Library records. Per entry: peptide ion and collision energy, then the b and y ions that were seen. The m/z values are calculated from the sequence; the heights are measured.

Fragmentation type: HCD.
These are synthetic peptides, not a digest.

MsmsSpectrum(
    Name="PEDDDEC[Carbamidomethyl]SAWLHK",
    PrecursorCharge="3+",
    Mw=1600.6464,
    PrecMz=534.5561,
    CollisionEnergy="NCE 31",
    peak_list=[
    (147.113, 38, "y(1)+"),
    (227.103, 32, "b(2)+"),
    (284.172, 67, "y(2)+"),
    (292.171, 9, "y(4)++"),
    (327.690, 11, "y(5)++"),
    (342.130, 15, "b(3)+"),
    (371.206, 15, "y(6)++"),
    (397.256, 43, "y(3)+"),
    (451.221, 26, "y(7)++"),
    (457.157, 25, "b(4)+"),
    (515.742, 6, "y(8)++"),
    (572.183, 100, "b(5)+"),
    (583.335, 55, "y(4)+"),
    (630.769, 6, "y(10)++"),
    (654.372, 51, "y(5)+"),
    (688.283, 28, "y(11)++"),
    (701.226, 44, "b(6)+"),
    (741.404, 78, "y(6)+"),
    (752.804, 24, "y(12)++"),
    (861.257, 8, "b(7)+"),
    (901.435, 22, "y(7)+"),
    (948.289, 5, "b(8)+"),
    (1019.326, 5, "b(9)+"),
    (1030.477, 3, "y(8)+"),
    (1145.504, 4, "y(9)+")
]
)

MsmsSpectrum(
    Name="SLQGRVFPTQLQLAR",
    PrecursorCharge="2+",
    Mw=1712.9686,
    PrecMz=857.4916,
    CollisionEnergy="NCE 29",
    peak_list=[
    (175.119, 100, "y(1)+"),
    (201.123, 11, "b(2)+"),
    (329.182, 9, "b(3)+"),
    (359.240, 10, "y(3)+"),
    (542.305, 36, "b(5)+"),
    (614.346, 11, "b(11)++"),
    (641.373, 11, "b(6)+"),
    (678.375, 14, "b(12)++"),
    (734.917, 13, "b(13)++"),
    (788.441, 47, "b(7)+"),
    (926.542, 97, "y(8)+"),
    (1073.610, 68, "y(9)+"),
    (1172.679, 49, "y(10)+"),
    (1539.864, 31, "b(14)+")
]
)

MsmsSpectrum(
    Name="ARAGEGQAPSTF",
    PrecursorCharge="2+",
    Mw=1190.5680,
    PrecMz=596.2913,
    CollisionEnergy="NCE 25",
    peak_list=[
    (166.086, 10, "y(1)+"),
    (228.146, 2, "b(2)+"),
    (267.134, 19, "y(2)+"),
    (299.183, 1, "b(3)+"),
    (335.667, 2, "b(7)++"),
    (354.166, 2, "y(3)+"),
    (356.204, 1, "b(4)+"),
    (371.186, 7, "b(8)++"),
    (419.712, 7, "b(9)++"),
    (451.219, 55, "y(4)+"),
    (463.228, 3, "b(10)++"),
    (485.247, 4, "b(5)+"),
    (513.752, 8, "b(11)++"),
    (522.256, 10, "y(5)+"),
    (542.268, 1, "b(6)+"),
    (670.327, 19, "b(7)+"),
    (707.336, 1, "y(7)+"),
    (741.364, 100, "b(8)+"),
    (836.378, 1, "y(8)+"),
    (838.417, 1, "b(9)+"),
    (893.400, 1, "y(9)+"),
    (925.449, 16, "b(10)+"),
    (964.437, 1, "y(10)+"),
    (1026.496, 9, "b(11)+")
]
)

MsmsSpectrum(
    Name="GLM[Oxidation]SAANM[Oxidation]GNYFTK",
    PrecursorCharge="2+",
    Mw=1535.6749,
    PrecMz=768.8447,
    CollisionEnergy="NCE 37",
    peak_list=[
    (147.113, 63, "y(1)+"),
    (171.113, 94, "b(2)+"),
    (248.160, 100, "y(2)+"),
    (318.148, 55, "b(3)+"),
    (395.229, 92, "y(3)+"),
    (405.180, 5, "b(4)+"),
    (558.292, 57, "y(4)+"),
    (672.335, 19, "y(5)+"),
    (729.357, 70, "y(6)+"),
    (876.392, 33, "y(7)+"),
    (990.435, 36, "y(8)+"),
    (1061.472, 50, "y(9)+"),
    (1132.509, 21, "y(10)+"),
    (1219.541, 22, "y(11)+")
]
)

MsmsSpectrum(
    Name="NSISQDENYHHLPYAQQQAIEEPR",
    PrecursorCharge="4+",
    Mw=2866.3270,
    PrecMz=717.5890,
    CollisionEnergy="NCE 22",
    peak_list=[
    (175.119, 2, "y(1)+"),
    (202.082, 30, "b(2)+"),
    (272.172, 25, "y(2)+"),
    (315.166, 26, "b(3)+"),
    (322.174, 17, "y(5)++"),
    (357.693, 4, "y(6)++"),
    (401.214, 16, "y(3)+"),
    (402.198, 5, "b(4)+"),
    (421.722, 8, "y(7)++"),
    (485.751, 13, "y(8)++"),
    (530.257, 72, "y(4)+"),
    (590.601, 3, "b(15)+++"),
    (633.287, 10, "b(16)+++"),
    (643.341, 85, "y(5)+"),
    (675.973, 35, "b(17)+++"),
    (714.378, 100, "y(6)+"),
    (719.821, 6, "b(12)++"),
    (742.338, 38, "b(19)+++"),
    (822.719, 3, "y(20)+++"),
    (823.047, 4, "b(21)+++"),
    (842.437, 35, "y(7)+"),
    (849.879, 8, "b(14)++"),
    (851.730, 37, "y(21)+++"),
    (885.398, 20, "b(15)++"),
    (889.425, 15, "y(22)+++"),
    (949.427, 41, "b(16)++"),
    (970.495, 11, "y(8)+"),
    (1013.456, 26, "b(17)++"),
    (1077.485, 9, "b(18)++"),
    (1113.004, 22, "b(19)++")
]
)

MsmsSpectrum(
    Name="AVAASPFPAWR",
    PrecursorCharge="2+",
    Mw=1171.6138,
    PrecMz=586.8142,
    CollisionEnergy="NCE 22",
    peak_list=[
    (171.113, 28, "b(2)+"),
    (175.119, 3, "y(1)+"),
    (242.150, 32, "b(3)+"),
    (313.187, 22, "b(4)+"),
    (338.682, 1, "y(5)++"),
    (361.198, 1, "y(2)+"),
    (387.208, 16, "y(6)++"),
    (400.219, 36, "b(5)+"),
    (430.724, 15, "y(7)++"),
    (432.235, 1, "y(3)+"),
    (466.243, 1, "y(8)++"),
    (497.272, 1, "b(6)+"),
    (501.761, 10, "y(9)++"),
    (529.288, 11, "y(4)+"),
    (551.296, 2, "y(10)++"),
    (644.340, 3, "b(7)+"),
    (676.357, 4, "y(5)+"),
    (773.409, 100, "y(6)+"),
    (812.430, 1, "b(9)+"),
    (860.441, 46, "y(7)+"),
    (931.478, 20, "y(8)+"),
    (998.509, 1, "b(10)+"),
    (1002.516, 29, "y(9)+")
]
)

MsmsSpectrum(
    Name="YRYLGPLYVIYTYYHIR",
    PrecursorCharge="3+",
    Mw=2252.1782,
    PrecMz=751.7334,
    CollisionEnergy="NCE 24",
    peak_list=[
    (175.119, 1, "y(1)+"),
    (288.203, 1, "y(2)+"),
    (320.172, 1, "b(2)+"),
    (375.700, 1, "b(6)++"),
    (376.198, 1, "y(5)++"),
    (425.262, 2, "y(3)+"),
    (426.722, 2, "y(6)++"),
    (432.242, 1, "b(7)++"),
    (508.253, 4, "y(7)++"),
    (513.774, 8, "b(8)++"),
    (563.308, 10, "b(9)++"),
    (564.795, 3, "y(8)++"),
    (588.325, 4, "y(4)+"),
    (596.319, 1, "b(4)+"),
    (614.330, 2, "y(9)++"),
    (619.850, 4, "b(10)++"),
    (653.341, 1, "b(5)+"),
    (695.861, 2, "y(10)++"),
    (701.382, 2, "b(11)++"),
    (751.906, 25, "b(12)++"),
    (752.403, 100, "y(11)++"),
    (829.440, 1, "y(13)++"),
    (833.437, 1, "b(13)++"),
    (852.436, 10, "y(6)+"),
    (863.477, 4, "b(7)+"),
    (914.969, 1, "b(14)++"),
    (983.499, 1, "b(15)++"),
    (1015.500, 14, "y(7)+"),
    (1026.541, 7, "b(8)+"),
    (1040.041, 1, "b(16)++"),
    (1125.609, 7, "b(9)+"),
    (1128.584, 6, "y(8)+"),
    (1227.652, 2, "y(9)+"),
    (1238.693, 3, "b(10)+"),
    (1390.715, 1, "y(10)+"),
    (1401.757, 1, "b(11)+"),
    (1502.804, 1, "b(12)+"),
    (1503.799, 1, "y(11)+")
]
)

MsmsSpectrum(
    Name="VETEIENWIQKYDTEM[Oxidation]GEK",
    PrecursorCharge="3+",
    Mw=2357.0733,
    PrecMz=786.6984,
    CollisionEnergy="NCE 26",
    peak_list=[
    (147.113, 3, "y(1)+"),
    (229.118, 49, "b(2)+"),
    (330.166, 7, "b(3)+"),
    (333.177, 1, "y(3)+"),
    (459.209, 7, "b(4)+"),
    (480.212, 1, "y(4)+"),
    (558.747, 6, "y(9)++"),
    (572.293, 3, "b(5)+"),
    (609.255, 1, "y(5)+"),
    (622.777, 3, "y(10)++"),
    (679.319, 5, "y(11)++"),
    (685.851, 1, "b(11)++"),
    (701.335, 1, "b(6)+"),
    (710.303, 6, "y(6)+"),
    (772.359, 6, "y(12)++"),
    (825.329, 8, "y(7)+"),
    (829.380, 10, "y(13)++"),
    (893.901, 31, "y(14)++"),
    (950.443, 36, "y(15)++"),
    (988.393, 6, "y(8)+"),
    (1014.965, 22, "y(16)++"),
    (1065.488, 100, "y(17)++"),
    (1114.542, 1, "b(9)+"),
    (1116.488, 2, "y(9)+"),
    (1130.010, 13, "y(18)++"),
    (1242.600, 1, "b(10)+"),
    (1244.546, 2, "y(10)+")
]
)

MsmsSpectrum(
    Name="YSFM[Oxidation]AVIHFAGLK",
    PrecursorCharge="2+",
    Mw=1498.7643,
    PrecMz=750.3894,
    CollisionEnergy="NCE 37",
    peak_list=[
    (147.113, 45, "y(1)+"),
    (251.103, 39, "b(2)+"),
    (260.197, 14, "y(2)+"),
    (317.218, 29, "y(3)+"),
    (336.695, 4, "y(6)++"),
    (388.255, 50, "y(4)+"),
    (398.171, 11, "b(3)+"),
    (478.290, 5, "y(9)++"),
    (535.324, 77, "y(5)+"),
    (545.206, 13, "b(4)+"),
    (551.807, 14, "y(10)++"),
    (616.244, 4, "b(5)+"),
    (625.342, 11, "y(11)++"),
    (672.383, 97, "y(6)+"),
    (785.467, 100, "y(7)+"),
    (884.535, 55, "y(8)+"),
    (955.572, 76, "y(9)+"),
    (1102.608, 20, "y(10)+")
]
)

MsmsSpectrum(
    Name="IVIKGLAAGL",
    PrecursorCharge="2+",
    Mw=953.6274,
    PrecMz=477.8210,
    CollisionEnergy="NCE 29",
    peak_list=[
    (132.102, 62, "y(1)+"),
    (189.123, 100, "y(2)+"),
    (213.160, 57, "b(2)+"),
    (260.160, 13, "y(3)+"),
    (312.726, 1, "b(6)++"),
    (326.244, 4, "b(3)+"),
    (331.198, 4, "y(4)+"),
    (348.244, 2, "b(7)++"),
    (371.745, 1, "y(8)++"),
    (383.763, 2, "b(8)++"),
    (421.279, 1, "y(9)++"),
    (444.282, 1, "y(5)+"),
    (454.339, 1, "b(4)+"),
    (501.303, 4, "y(6)+"),
    (511.360, 3, "b(5)+"),
    (624.444, 6, "b(6)+"),
    (629.398, 14, "y(7)+"),
    (695.481, 15, "b(7)+"),
    (742.482, 72, "y(8)+"),
    (766.519, 16, "b(8)+"),
    (823.540, 18, "b(9)+"),
    (841.551, 14, "y(9)+")
]
)

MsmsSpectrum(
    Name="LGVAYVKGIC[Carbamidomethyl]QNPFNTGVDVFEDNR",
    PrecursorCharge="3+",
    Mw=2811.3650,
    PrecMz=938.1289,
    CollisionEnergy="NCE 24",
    peak_list=[
    (171.113, 9, "b(2)+"),
    (175.119, 7, "y(1)+"),
    (270.181, 25, "b(3)+"),
    (289.162, 24, "y(2)+"),
    (341.218, 24, "b(4)+"),
    (404.189, 10, "y(3)+"),
    (504.282, 23, "b(5)+"),
    (533.231, 25, "y(4)+"),
    (595.324, 7, "b(11)++"),
    (603.350, 23, "b(6)+"),
    (652.345, 39, "b(12)++"),
    (680.300, 50, "y(5)+"),
    (700.871, 11, "b(13)++"),
    (731.445, 7, "b(7)+"),
    (755.352, 82, "y(13)++"),
    (774.406, 9, "b(14)++"),
    (779.368, 33, "y(6)+"),
    (788.466, 8, "b(8)+"),
    (812.374, 14, "y(14)++"),
    (831.427, 14, "b(15)++"),
    (881.951, 35, "b(16)++"),
    (894.395, 99, "y(7)+"),
    (910.462, 14, "b(17)++"),
    (993.464, 100, "y(8)+"),
    (1050.485, 92, "y(9)+"),
    (1061.581, 15, "b(10)+"),
    (1105.518, 23, "y(19)++"),
    (1151.533, 53, "y(10)+"),
    (1155.053, 8, "y(20)++"),
    (1189.640, 18, "b(11)+"),
    (1236.584, 12, "y(21)++"),
    (1265.576, 65, "y(11)+"),
    (1272.103, 13, "y(22)++"),
    (1303.683, 54, "b(12)+"),
    (1412.644, 10, "y(12)+"),
    (1509.697, 30, "y(13)+")
]
)

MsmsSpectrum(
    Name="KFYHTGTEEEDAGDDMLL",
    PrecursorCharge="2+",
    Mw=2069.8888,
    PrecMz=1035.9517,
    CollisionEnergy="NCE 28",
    peak_list=[
    (245.186, 9, "y(2)+"),
    (547.251, 3, "b(9)++"),
    (576.293, 9, "b(4)+"),
    (611.772, 3, "b(10)++"),
    (669.286, 10, "b(11)++"),
    (704.804, 12, "b(12)++"),
    (733.315, 4, "b(13)++"),
    (734.339, 3, "y(7)+"),
    (790.829, 11, "b(14)++"),
    (835.410, 3, "b(7)+"),
    (848.342, 100, "b(15)++"),
    (913.862, 61, "b(16)++"),
    (964.452, 4, "b(8)+"),
    (970.404, 47, "b(17)++"),
    (1093.495, 4, "b(9)+"),
    (1222.537, 7, "b(10)+"),
    (1337.541, 7, "y(12)+"),
    (1337.564, 7, "b(11)+"),
    (1408.602, 6, "b(12)+")
]
)

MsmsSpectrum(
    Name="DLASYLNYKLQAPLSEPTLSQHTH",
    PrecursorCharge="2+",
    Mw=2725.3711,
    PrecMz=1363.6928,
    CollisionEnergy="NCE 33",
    peak_list=[
    (156.077, 16, "y(1)+"),
    (229.118, 23, "b(2)+"),
    (257.124, 27, "y(2)+"),
    (300.155, 26, "b(3)+"),
    (387.187, 31, "b(4)+"),
    (394.183, 54, "y(3)+"),
    (522.242, 20, "y(4)+"),
    (550.251, 26, "b(5)+"),
    (609.274, 55, "y(5)+"),
    (663.335, 32, "b(6)+"),
    (673.839, 2, "y(12)++"),
    (722.358, 19, "y(6)+"),
    (777.378, 18, "b(7)+"),
    (823.406, 8, "y(7)+"),
    (893.976, 7, "y(16)++"),
    (920.458, 100, "y(8)+"),
    (940.441, 38, "b(8)+"),
    (975.508, 5, "y(17)++"),
    (1032.529, 11, "y(18)++"),
    (1049.501, 9, "y(9)+"),
    (1068.536, 5, "b(9)+"),
    (1089.071, 5, "y(19)++"),
    (1136.533, 18, "y(10)+"),
    (1170.603, 3, "y(20)++"),
    (1181.620, 33, "b(10)+"),
    (1214.119, 6, "y(21)++"),
    (1235.634, 3, "b(22)++"),
    (1249.617, 8, "y(11)+"),
    (1249.637, 8, "y(22)++"),
    (1286.158, 4, "b(23)++"),
    (1306.179, 2, "y(23)++"),
    (1309.679, 20, "b(11)+"),
    (1346.670, 66, "y(12)+"),
    (1380.716, 15, "b(12)+"),
    (1417.707, 18, "y(13)+")
]
)

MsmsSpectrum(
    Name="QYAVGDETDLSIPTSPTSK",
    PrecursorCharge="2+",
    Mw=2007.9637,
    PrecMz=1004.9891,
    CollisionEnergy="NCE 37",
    peak_list=[
    (147.113, 4, "y(1)+"),
    (234.145, 13, "y(2)+"),
    (292.129, 23, "b(2)+"),
    (335.193, 5, "y(3)+"),
    (363.166, 37, "b(3)+"),
    (432.245, 53, "y(4)+"),
    (462.235, 2, "b(4)+"),
    (519.277, 22, "y(5)+"),
    (620.325, 6, "y(6)+"),
    (717.378, 100, "y(7)+"),
    (830.462, 8, "y(8)+"),
    (917.494, 7, "y(9)+"),
    (1030.578, 3, "y(10)+"),
    (1145.605, 3, "y(11)+"),
    (1246.652, 2, "y(12)+"),
    (1375.695, 1, "y(13)+"),
    (1490.701, 1, "b(14)+"),
    (1490.722, 1, "y(14)+"),
    (1547.744, 2, "y(15)+")
]
)